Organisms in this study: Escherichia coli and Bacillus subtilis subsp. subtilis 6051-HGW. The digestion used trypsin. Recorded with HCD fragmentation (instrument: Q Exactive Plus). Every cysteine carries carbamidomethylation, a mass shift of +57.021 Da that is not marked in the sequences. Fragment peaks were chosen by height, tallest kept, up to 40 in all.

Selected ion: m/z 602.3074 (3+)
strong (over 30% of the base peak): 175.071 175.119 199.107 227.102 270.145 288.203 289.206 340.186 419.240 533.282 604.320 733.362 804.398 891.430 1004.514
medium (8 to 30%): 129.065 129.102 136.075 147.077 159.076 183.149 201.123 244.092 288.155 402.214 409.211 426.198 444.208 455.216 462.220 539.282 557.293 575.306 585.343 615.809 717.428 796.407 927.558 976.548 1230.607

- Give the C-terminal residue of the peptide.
  Arginine (R).

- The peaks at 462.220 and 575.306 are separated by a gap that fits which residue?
  Gap 113.086: leucine or isoleucine (L/I), residue mass 113.084.

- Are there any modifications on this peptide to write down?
  The answer is no.

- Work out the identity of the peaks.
  y1+: 175.119
y3+: 419.240
y4+: 533.282
y5+: 604.320
y6+: 733.362
y7+: 804.398
y8+: 891.430
y9+: 1004.514
y11+: 1230.607
y11++: 615.809
b2+: 175.071
b5+: 462.220
b6+: 575.306
y3-NH3+: 402.214
b3-H2O+: 244.092
b5-H2O+: 444.208
b6-H2O+: 557.293
a2+: 147.077
internal SA: 159.076
internal PE-CO: 199.107
internal SL: 201.123
internal PE: 227.102
internal SSL-H2O: 270.145
internal SSL: 288.155
internal LPE: 340.186

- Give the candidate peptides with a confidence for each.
  SSSSLLPELSAEANPFR, 99%

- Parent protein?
  Z-ring associated protein G (zapG, P0ADW5, Escherichia coli), residues 80 to 96.

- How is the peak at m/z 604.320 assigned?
  The signal at m/z 604.320 is annotated y5+: the last 5 residues (ANPFR), charge 1+.